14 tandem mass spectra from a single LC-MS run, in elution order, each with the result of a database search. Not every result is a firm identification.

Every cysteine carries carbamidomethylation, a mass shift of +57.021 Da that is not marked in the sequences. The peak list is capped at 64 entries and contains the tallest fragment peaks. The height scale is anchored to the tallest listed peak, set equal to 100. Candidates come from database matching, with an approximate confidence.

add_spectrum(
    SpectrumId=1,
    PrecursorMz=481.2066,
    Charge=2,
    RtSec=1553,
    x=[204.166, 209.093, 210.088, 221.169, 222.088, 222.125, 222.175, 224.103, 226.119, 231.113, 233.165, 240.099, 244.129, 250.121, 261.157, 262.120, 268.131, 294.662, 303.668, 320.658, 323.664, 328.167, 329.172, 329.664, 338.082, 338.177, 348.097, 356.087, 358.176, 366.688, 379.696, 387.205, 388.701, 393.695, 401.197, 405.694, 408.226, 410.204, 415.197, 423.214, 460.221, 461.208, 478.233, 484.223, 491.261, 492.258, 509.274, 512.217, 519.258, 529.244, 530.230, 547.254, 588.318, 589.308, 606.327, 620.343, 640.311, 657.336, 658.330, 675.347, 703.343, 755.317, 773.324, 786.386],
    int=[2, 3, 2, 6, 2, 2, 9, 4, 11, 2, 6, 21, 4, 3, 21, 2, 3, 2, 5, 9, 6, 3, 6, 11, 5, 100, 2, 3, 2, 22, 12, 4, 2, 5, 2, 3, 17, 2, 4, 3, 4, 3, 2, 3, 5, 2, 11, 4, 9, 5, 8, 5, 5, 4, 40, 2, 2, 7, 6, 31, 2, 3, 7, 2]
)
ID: STS[Phospho]PTFNK
Estimated confidence: firm
Lower-ranked matches: none in contention
Ions assigned: 244.129 (y2-NH3), 261.157 (y2), 262.120 (int FN), 294.662 (y5-H2O++), 303.668 (y5++), 338.177 (y6-H3PO4++), 356.087 (b3), 388.701 (y7-H3PO4++), 408.226 (y3), 460.221 (int PTFN), 491.261 (y4-H2O), 509.274 (y4), 588.318 (y5-H2O), 606.327 (y5), 675.347 (y6-H3PO4), 755.317 (y6-H2O), 773.324 (y6)

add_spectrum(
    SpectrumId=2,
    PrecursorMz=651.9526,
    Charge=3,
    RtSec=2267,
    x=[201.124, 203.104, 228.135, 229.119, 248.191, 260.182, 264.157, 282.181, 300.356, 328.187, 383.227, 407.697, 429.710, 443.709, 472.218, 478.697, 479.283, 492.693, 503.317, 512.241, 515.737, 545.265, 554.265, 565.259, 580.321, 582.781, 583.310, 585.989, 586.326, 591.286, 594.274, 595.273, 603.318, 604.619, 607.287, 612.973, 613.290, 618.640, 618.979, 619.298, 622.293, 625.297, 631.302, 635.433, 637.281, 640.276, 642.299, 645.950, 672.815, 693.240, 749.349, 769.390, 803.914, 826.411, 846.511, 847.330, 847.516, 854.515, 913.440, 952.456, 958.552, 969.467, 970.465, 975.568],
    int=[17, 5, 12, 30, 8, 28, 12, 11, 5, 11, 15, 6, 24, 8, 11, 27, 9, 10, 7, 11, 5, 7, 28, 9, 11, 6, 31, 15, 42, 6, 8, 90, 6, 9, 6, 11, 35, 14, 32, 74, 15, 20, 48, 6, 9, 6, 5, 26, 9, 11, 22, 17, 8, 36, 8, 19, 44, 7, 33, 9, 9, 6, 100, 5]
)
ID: LLIDPNCSGHS[Phospho]PRT[Phospho]AR
Estimated confidence: good
Lower-ranked matches: none in contention
Ions assigned: 443.709 (y7-H3PO4++), 472.218 (y8-H3PO4++), 492.693 (y7++), 515.737 (y9-H3PO4++), 545.265 (b10-H2O++), 554.265 (b10++), 565.259 (y4-H2O), 645.950 (parent-H2O+++), 693.240 (y11-NH3++), 749.349 (y6-H3PO4), 826.411 (b7), 913.440 (b8), 952.456 (b9-H2O), 970.465 (b9)

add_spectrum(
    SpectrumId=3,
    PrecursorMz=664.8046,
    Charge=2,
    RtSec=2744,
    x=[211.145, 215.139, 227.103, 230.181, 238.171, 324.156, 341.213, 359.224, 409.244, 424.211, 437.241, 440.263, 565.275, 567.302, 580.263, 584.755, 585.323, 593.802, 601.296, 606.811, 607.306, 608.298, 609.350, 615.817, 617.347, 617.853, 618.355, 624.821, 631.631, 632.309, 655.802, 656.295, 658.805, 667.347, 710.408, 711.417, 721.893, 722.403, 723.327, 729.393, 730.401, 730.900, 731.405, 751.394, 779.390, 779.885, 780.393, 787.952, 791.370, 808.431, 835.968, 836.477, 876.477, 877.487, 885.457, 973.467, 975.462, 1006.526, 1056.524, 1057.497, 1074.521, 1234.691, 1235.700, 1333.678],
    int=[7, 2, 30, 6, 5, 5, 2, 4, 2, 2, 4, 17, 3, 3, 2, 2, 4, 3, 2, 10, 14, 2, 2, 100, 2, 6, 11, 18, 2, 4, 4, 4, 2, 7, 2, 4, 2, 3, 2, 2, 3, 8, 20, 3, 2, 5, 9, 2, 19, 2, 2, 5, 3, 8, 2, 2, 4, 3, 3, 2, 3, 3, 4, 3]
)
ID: RTLS[Phospho]PEFNER
Estimated confidence: firm
Lower-ranked matches: none in contention
Ions assigned: 440.263 (b4-H3PO4), 565.275 (y4), 615.817 (parent-H3PO4++), 655.802 (parent-H2O++), 656.295 (parent-NH3++), 791.370 (y6), 973.467 (y8-H3PO4), 1056.524 (b9-H3PO4), 1074.521 (y9-H3PO4)

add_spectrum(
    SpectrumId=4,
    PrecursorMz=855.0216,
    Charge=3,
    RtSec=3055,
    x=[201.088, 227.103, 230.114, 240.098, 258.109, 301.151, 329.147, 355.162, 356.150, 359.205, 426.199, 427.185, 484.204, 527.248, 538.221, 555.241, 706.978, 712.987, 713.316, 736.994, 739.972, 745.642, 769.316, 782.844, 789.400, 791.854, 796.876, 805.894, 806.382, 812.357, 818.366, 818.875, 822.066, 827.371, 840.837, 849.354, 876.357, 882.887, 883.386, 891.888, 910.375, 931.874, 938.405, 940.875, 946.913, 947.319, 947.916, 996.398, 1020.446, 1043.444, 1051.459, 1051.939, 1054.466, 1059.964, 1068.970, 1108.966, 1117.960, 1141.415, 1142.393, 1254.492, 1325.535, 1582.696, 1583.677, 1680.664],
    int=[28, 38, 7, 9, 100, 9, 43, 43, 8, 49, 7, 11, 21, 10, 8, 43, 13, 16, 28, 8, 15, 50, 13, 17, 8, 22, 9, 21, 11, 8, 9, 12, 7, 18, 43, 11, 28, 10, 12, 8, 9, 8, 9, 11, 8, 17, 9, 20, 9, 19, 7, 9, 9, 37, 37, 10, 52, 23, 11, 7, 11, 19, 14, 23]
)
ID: GAEAPEQEAPEEALGHSSCSS[Phospho]PSR
Estimated confidence: tentative
Lower-ranked matches: GAEAPEQEAPEEALGHSSCS[Phospho]SPSR - speculative; GAEAPEQEAPEEALGHSS[Phospho]CSSPSR - speculative; GAEAPEQEAPEEALGHS[Phospho]SCSSPSR - speculative
Ions assigned (top candidate): 201.088 (int AE), 227.103 (int PE), 230.114 (a3), 240.098 (b3-H2O), 258.109 (b3), 301.151 (a4), 329.147 (b4), 355.162 (int PEQ), 359.205 (y3), 426.199 (b5), 427.185 (int EAPE), 484.204 (int PEQE), 527.248 (a6), 555.241 (b6), 769.316 (y21+++), 791.854 (y15-H3PO4++), 812.357 (b8), 827.371 (y16-H3PO4++), 840.837 (y15++), 849.354 (parent-NH3+++), 876.357 (y16++), 883.386 (b9), 891.888 (y17-H3PO4++), 931.874 (y17-H2O++), 940.875 (y17++), 947.319 (y8), 996.398 (y18-NH3++), 1020.446 (y19-H3PO4++), 1043.444 (y10-H3PO4), 1068.970 (y20-H3PO4++), 1108.966 (y20-H2O++), 1117.960 (y20++), 1141.415 (y10), 1254.492 (y11), 1325.535 (y12), 1582.696 (y15-H3PO4), 1680.664 (y15)

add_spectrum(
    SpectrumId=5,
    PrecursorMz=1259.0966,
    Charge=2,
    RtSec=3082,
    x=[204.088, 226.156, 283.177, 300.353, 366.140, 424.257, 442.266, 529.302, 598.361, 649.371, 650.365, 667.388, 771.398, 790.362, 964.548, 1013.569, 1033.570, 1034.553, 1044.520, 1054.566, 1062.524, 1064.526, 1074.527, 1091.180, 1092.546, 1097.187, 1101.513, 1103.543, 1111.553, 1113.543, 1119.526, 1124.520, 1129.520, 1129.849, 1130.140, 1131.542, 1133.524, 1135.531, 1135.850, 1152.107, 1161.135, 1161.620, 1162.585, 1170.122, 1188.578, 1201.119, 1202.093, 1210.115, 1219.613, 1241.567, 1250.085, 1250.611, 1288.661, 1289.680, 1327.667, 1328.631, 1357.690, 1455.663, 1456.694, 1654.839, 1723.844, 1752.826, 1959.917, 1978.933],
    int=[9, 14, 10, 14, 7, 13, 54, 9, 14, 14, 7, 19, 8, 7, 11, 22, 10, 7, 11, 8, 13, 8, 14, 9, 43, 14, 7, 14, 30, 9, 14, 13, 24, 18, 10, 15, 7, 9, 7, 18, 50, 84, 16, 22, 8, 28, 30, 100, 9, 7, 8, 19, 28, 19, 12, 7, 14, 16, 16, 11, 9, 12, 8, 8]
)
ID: TLTGPKS[Phospho]PTVS[Phospho]PVPSHNQSPPTK
Estimated confidence: tentative
Lower-ranked matches: T[Phospho]LTGPKSPTVS[Phospho]PVPSHNQSPPTK - speculative
Ions assigned (top candidate): 226.156 (int PK), 283.177 (int GPK), 424.257 (y4-H2O), 442.266 (y4), 529.302 (y5), 598.361 (b6), 667.388 (b7-H3PO4), 771.398 (y7), 964.548 (b10-H3PO4), 1044.520 (b10-H2O), 1062.524 (b10), 1074.527 (y10-H2O), 1092.546 (y10), 1101.513 (y20++), 1131.542 (b11-H3PO4), 1135.531 (b21++), 1210.115 (parent-H3PO4++), 1250.085 (parent-H2O++), 1288.661 (y12), 1327.667 (b13-H3PO4), 1357.690 (y13-H3PO4), 1455.663 (y13), 1654.839 (y16-H3PO4), 1752.826 (y16)

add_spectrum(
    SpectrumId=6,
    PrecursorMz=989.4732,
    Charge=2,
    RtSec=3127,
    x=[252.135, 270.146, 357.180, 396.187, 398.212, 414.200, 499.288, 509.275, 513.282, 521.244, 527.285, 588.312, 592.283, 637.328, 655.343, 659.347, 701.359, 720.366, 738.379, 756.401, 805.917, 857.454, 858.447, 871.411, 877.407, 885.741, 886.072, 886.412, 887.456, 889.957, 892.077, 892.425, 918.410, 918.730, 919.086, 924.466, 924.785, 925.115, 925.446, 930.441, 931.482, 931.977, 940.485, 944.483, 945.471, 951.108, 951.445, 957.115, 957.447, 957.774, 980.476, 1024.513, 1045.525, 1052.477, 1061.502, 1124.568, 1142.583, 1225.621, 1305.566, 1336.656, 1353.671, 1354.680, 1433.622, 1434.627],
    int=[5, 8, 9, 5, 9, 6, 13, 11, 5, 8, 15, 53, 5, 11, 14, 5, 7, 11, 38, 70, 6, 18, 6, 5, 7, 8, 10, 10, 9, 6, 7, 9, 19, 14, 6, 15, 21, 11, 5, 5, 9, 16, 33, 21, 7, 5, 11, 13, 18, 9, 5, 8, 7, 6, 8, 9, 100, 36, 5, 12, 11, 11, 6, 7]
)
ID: TPASGLQT[Phospho]PTSTPAPGSATR
Estimated confidence: firm
Lower-ranked matches: none in contention
Ions assigned: 252.135 (b3-H2O), 270.146 (b3), 357.180 (b4), 396.187 (b5-H2O), 414.200 (b5), 499.288 (a6), 509.275 (b6-H2O), 527.285 (b6), 588.312 (y6), 637.328 (b7-H2O), 655.343 (b7), 659.347 (y7), 738.379 (b8-H3PO4), 756.401 (y8), 805.917 (y17-H3PO4++), 857.454 (y9), 889.957 (y19-H3PO4++), 930.441 (y19-NH3++), 940.485 (parent-H3PO4++), 944.483 (y10), 1045.525 (y11), 1124.568 (b12-H3PO4), 1142.583 (y12), 1225.621 (y13-H3PO4), 1353.671 (y14-H3PO4), 1354.680 (y14-H3PO4 isotope), 1434.627 (y14-NH3)

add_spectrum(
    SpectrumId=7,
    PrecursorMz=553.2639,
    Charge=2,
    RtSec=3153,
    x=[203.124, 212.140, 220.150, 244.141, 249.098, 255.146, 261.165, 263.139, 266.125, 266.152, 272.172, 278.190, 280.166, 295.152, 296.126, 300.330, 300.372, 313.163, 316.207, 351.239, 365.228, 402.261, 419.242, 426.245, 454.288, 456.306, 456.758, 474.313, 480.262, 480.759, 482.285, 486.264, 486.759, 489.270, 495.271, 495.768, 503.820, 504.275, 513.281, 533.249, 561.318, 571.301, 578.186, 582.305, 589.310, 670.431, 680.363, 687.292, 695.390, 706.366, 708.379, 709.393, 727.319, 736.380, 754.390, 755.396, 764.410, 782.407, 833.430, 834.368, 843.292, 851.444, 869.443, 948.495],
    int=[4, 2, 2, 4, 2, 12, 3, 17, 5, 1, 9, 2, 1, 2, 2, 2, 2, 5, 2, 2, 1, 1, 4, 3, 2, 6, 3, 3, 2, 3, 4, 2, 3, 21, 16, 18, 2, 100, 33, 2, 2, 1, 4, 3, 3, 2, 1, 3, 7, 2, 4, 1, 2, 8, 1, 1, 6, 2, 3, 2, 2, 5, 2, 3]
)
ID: RSS[Phospho]LYFPR
Estimated confidence: firm
Lower-ranked matches: none in contention
Ions assigned: 244.141 (b2), 255.146 (y2-NH3), 272.172 (y2), 313.163 (b3-H3PO4), 419.242 (y3), 426.245 (b4-H3PO4), 504.275 (parent-H3PO4++), 582.305 (y4), 589.310 (b5-H3PO4), 687.292 (b5), 695.390 (y5), 736.380 (b6-H3PO4), 764.410 (y6-H3PO4), 833.430 (b7-H3PO4), 834.368 (b6), 851.444 (y7-H3PO4)

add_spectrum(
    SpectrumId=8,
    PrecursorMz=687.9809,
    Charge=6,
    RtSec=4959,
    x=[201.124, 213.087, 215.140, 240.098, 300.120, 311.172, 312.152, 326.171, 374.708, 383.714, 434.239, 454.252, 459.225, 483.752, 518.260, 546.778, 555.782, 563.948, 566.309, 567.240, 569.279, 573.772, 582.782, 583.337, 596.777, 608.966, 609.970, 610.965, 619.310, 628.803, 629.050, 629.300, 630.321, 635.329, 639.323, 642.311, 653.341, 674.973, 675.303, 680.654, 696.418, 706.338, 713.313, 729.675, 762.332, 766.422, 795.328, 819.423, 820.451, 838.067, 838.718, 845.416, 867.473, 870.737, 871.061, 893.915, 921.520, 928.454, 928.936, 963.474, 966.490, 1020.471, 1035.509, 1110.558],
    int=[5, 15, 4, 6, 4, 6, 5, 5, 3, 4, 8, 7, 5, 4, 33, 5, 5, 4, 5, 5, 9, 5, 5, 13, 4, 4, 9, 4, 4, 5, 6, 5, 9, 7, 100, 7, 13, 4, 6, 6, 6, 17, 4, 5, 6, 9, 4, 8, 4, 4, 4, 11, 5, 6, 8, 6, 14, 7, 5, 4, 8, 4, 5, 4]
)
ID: RPPSQSLTSSS[Phospho]LSSPDIFDSPS[Phospho]PEEDKEEHISLAHR
Estimated confidence: speculative
Lower-ranked matches: RPPSQSLTSS[Phospho]SLSSPDIFDSPS[Phospho]PEEDKEEHISLAHR - speculative; RPPSQSLTS[Phospho]SSLSSPDIFDSPS[Phospho]PEEDKEEHISLAHR - speculative; RPPSQSLTSSSLSSPDIFDS[Phospho]PS[Phospho]PEEDKEEHISLAHR - speculative
Ions assigned (top candidate): 374.708 (b7-H2O++), 383.714 (b7++), 434.239 (b8++), 555.782 (b11-H3PO4++), 563.948 (y14+++), 566.309 (b5), 583.337 (y5), 635.329 (b6-H2O), 653.341 (b6), 696.418 (y6), 766.422 (b7), 845.416 (y14++), 867.473 (b8), 928.454 (y16-H3PO4++), 1110.558 (b11-H3PO4)

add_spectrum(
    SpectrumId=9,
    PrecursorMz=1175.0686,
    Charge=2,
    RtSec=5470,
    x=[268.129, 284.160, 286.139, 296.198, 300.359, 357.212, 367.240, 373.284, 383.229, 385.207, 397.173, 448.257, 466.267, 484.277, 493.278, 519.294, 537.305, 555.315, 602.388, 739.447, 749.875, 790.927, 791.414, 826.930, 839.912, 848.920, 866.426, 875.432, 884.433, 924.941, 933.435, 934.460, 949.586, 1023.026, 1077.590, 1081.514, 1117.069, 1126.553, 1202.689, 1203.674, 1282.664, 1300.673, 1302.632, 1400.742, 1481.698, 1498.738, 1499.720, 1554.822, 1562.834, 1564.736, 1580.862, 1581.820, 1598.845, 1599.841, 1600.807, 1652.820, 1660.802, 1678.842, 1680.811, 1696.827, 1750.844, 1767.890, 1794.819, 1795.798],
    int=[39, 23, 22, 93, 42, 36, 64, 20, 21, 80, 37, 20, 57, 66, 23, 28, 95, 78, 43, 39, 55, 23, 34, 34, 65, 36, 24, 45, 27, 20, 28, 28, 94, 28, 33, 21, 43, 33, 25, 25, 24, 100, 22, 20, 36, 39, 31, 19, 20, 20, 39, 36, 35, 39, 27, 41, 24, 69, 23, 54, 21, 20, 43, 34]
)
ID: TSPVVAPTS[Phospho]EPSS[Phospho]PLHTQLLK
Estimated confidence: good
Lower-ranked matches: TSPVVAPT[Phospho]SEPSS[Phospho]PLHTQLLK - speculative
Ions assigned (top candidate): 268.129 (b3-H2O), 284.160 (int SPV), 286.139 (b3), 296.198 (int PVV), 357.212 (a4), 373.284 (y3), 383.229 (int SPVV), 385.207 (b4), 466.267 (b5-H2O), 484.277 (b5), 537.305 (b6-H2O), 555.315 (b6), 602.388 (y5), 739.447 (y6), 749.875 (y13-H3PO4++), 848.920 (y15-H3PO4++), 884.433 (y16-H3PO4++), 933.435 (y16++), 949.586 (y8), 1202.689 (y11-H3PO4), 1282.664 (y11-H2O), 1300.673 (y11), 1498.738 (y13-H3PO4), 1696.827 (y15-H3PO4), 1767.890 (y16-H3PO4), 1794.819 (y15)

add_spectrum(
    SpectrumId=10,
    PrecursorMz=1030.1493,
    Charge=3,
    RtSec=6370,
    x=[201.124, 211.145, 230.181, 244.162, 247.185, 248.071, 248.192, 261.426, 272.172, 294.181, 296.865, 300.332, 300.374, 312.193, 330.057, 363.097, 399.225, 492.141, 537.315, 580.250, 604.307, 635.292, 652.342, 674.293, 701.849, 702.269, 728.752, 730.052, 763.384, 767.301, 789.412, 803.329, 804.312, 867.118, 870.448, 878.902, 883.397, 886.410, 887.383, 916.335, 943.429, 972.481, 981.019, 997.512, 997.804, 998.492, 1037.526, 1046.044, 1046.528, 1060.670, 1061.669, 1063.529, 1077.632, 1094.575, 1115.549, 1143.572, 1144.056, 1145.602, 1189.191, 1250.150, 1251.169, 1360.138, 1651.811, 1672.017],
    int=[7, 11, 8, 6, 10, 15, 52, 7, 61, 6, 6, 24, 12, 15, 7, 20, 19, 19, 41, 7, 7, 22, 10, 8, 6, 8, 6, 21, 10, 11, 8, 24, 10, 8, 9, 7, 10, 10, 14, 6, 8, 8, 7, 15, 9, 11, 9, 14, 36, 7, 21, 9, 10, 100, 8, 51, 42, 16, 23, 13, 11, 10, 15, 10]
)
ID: SCDEPLTPPPHSPTSMLQLIHDPVS[Phospho]PR
Estimated confidence: good
Lower-ranked matches: none in contention
Ions assigned: 211.145 (int PL), 248.071 (b2), 272.172 (y2), 294.181 (int PLT-H2O), 312.193 (int PLT), 363.097 (b3), 492.141 (b4), 537.315 (y5-H3PO4), 635.292 (y5), 652.342 (y6-H3PO4), 702.269 (b6), 789.412 (y7-H3PO4), 803.329 (b7), 887.383 (y7), 997.512 (y18-H3PO4++), 1046.044 (y19-H3PO4++), 1094.575 (y20-H3PO4++), 1143.572 (y20++), 1250.150 (y23-H3PO4++), 1360.138 (b25-H3PO4++)

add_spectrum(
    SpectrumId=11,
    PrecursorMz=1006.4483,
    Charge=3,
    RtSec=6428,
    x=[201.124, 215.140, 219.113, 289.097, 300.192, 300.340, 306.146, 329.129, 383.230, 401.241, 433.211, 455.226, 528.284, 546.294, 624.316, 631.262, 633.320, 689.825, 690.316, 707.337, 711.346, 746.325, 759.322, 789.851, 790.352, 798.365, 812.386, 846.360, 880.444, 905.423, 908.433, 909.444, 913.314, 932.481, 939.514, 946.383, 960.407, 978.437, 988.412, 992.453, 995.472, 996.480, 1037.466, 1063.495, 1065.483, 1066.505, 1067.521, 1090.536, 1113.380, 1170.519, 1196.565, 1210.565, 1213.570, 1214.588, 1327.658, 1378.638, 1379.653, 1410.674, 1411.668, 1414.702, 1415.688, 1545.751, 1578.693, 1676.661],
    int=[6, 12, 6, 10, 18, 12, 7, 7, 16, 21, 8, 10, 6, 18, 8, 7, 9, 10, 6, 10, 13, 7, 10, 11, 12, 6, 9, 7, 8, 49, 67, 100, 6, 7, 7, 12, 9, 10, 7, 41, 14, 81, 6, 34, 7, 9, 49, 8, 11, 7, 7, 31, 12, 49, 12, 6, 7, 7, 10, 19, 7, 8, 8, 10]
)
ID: SVITYS[Phospho]PTTGTCQMSLFASPTSSEEQK
Estimated confidence: fair
Lower-ranked matches: SVITYSPT[Phospho]TGTCQMSLFASPTSSEEQK - speculative; SVITYSPTT[Phospho]GTCQMSLFASPTSSEEQK - speculative
Ions assigned (top candidate): 300.192 (b3), 306.146 (int FAS), 383.230 (b4-H2O), 401.241 (b4), 546.294 (b5-H2O), 631.262 (int PTSSEE), 633.320 (b6-H3PO4), 790.352 (y7-H2O), 905.423 (y8), 932.481 (b9-H3PO4), 992.453 (y9), 1063.495 (y10), 1090.536 (b11-H3PO4), 1170.519 (b11-H2O), 1210.565 (y11), 1378.638 (b13-H3PO4), 1379.653 (b13-H3PO4 isotope), 1410.674 (y13), 1411.668 (y13 isotope), 1676.661 (b15-H2O)

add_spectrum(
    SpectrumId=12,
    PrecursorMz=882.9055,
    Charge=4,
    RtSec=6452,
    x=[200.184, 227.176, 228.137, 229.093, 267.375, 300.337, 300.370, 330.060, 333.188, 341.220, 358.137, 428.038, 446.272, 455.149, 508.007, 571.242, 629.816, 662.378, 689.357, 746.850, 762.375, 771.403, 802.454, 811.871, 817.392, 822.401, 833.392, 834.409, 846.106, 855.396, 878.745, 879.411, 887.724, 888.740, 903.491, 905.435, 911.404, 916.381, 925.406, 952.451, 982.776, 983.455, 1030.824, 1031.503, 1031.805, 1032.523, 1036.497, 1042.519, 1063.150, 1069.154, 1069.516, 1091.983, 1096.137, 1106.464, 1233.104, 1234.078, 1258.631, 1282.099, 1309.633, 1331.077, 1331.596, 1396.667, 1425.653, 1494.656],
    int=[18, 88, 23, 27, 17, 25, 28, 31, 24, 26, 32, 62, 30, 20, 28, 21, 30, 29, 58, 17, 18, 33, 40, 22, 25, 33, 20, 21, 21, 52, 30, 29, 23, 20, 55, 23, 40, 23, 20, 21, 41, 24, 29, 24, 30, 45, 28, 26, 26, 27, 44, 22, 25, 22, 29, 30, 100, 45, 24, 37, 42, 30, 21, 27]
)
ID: LLNNENVAPFHSELTEKS[Phospho]S[Phospho]PEETLNELTGR
Estimated confidence: good
Lower-ranked matches: none in contention
Ions assigned: 227.176 (b2), 333.188 (y3), 341.220 (b3), 358.137 (int NNE), 446.272 (y4), 629.816 (y11++), 689.357 (y6), 802.454 (y7), 811.871 (y14-H3PO4++), 887.724 (y22+++), 903.491 (y8), 911.404 (y23+++), 916.381 (y15-H2O++), 983.455 (y17-H3PO4++), 1032.523 (y9), 1258.631 (y11), 1282.099 (y22-H3PO4++), 1331.077 (y22++), 1425.653 (y12), 1494.656 (y13-H3PO4)

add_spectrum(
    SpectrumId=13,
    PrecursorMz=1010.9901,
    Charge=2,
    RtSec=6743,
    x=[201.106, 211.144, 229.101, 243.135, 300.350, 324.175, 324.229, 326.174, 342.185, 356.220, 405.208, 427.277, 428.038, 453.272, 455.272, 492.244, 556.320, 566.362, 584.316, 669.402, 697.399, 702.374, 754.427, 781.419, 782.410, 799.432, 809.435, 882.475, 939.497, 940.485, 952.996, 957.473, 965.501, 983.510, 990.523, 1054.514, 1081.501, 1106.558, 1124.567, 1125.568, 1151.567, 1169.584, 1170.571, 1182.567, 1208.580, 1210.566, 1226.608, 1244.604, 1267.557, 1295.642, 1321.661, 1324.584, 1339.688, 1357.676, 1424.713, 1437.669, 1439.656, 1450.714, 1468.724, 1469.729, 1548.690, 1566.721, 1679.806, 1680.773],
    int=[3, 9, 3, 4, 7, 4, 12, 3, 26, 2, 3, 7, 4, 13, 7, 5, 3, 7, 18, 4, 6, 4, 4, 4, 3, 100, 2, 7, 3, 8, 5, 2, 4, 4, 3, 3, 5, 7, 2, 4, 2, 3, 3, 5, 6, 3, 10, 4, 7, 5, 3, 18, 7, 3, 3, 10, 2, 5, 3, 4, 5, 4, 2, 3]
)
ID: MPLLELGGETT[Phospho]PPLSTER
Estimated confidence: good
Lower-ranked matches: none in contention
Ions assigned: 201.106 (a2), 211.144 (int PL), 229.101 (b2), 243.135 (int LE), 324.175 (b3-H2O), 324.229 (int PLL), 342.185 (b3), 356.220 (int LLE), 405.208 (y3), 427.277 (a4), 453.272 (int PLLE), 455.272 (b4), 492.244 (y4), 556.320 (a5), 584.316 (b5), 669.402 (a6), 697.399 (b6), 702.374 (y6), 754.427 (b7), 781.419 (y7-H2O), 782.410 (y7-NH3), 799.432 (y7), 882.475 (y8-H3PO4), 940.485 (b9), 983.510 (y9-H3PO4), 1081.501 (y9), 1124.567 (b11-H3PO4), 1169.584 (y11-H3PO4), 1226.608 (y12-H3PO4), 1267.557 (y11), 1324.584 (y12), 1339.688 (y13-H3PO4), 1437.669 (y13), 1468.724 (y14-H3PO4), 1469.729 (y14-H3PO4 isotope), 1548.690 (y14-H2O), 1566.721 (y14), 1679.806 (y15)

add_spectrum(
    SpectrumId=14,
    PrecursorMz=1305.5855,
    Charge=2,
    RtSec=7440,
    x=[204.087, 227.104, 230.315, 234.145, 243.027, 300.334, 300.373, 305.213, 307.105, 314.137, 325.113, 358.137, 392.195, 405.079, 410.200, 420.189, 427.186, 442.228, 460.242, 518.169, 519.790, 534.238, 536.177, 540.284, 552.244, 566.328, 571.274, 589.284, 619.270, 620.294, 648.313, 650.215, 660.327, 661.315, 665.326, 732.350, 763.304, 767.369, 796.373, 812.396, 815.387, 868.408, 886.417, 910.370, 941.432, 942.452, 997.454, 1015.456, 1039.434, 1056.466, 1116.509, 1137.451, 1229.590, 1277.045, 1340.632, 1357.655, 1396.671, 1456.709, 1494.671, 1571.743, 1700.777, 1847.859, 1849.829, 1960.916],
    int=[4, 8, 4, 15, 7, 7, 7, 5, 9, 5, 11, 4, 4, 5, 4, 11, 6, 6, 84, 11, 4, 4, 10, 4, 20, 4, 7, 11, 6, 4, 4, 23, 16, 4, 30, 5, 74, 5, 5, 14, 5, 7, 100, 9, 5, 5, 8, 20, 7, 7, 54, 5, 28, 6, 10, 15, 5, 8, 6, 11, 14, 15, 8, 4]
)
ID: [Gln->pyro-Glu]-QGSS[Phospho]LNLFEDVQITEPEAEPESK
Estimated confidence: tentative
Lower-ranked matches: [Gln->pyro-Glu]-QGS[Phospho]SLNLFEDVQITEPEAEPESK - tentative
Ions assigned (top candidate): 227.104 (int EP), 234.145 (y2), 314.137 (int PES), 325.113 (b4-H3PO4), 405.079 (b4-H2O), 427.186 (int EPEA), 442.228 (y4-H2O), 460.242 (y4), 518.169 (b5-H2O), 536.177 (b5), 552.244 (b6-H3PO4), 571.274 (y5-H2O), 589.284 (y5), 650.215 (b6), 660.327 (y6), 665.326 (b7-H3PO4), 763.304 (b7), 812.396 (b8-H3PO4), 868.408 (y8-H2O), 886.417 (y8), 910.370 (b8), 941.432 (b9-H3PO4), 997.454 (y9-H2O), 1015.456 (y9), 1056.466 (b10-H3PO4), 1116.509 (y10), 1229.590 (y11), 1340.632 (y12-NH3), 1357.655 (y12), 1396.671 (b13-H3PO4), 1456.709 (y13), 1494.671 (b13), 1571.743 (y14), 1700.777 (y15), 1847.859 (y16), 1960.916 (y17)

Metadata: Taxonomy: Homo sapiens. Sample details: strain: Jurkat (CD22BBz CAR clone) co-incubated with NALM6; material: cells; time: 15 min co-incubation; extract: phosphopeptides (TiO2 and Fe-NTA enrichment); fraction: high pH fraction 11. Protein cleavage by trypsin. Spectra were recorded on Q Exactive HF-X using HCD fragmentation.